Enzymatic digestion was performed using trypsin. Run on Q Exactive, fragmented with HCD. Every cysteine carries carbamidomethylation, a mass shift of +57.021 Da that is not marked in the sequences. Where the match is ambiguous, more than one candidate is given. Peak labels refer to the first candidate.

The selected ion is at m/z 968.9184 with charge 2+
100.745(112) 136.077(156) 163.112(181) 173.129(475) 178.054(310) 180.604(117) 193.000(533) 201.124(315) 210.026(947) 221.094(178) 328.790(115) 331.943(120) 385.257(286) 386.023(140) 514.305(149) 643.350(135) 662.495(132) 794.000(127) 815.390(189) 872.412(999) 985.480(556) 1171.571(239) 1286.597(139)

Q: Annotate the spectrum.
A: 385.257 [y3], 514.305 [y4], 643.350 [y5], 815.390 [y7], 872.412 [y8], 985.480 [y9], 1171.571 [y10], 1286.597 [y11], 221.094 [b2], 136.077 [imm(Y)]

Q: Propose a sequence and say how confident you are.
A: YGSDGGNDWLGGDEEPLR
Probability: 99%
Next best: none

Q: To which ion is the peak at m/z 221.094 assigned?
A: The peak at m/z 221.094 is the ion b2, which here means the first 2 residues (YG), charge 1+.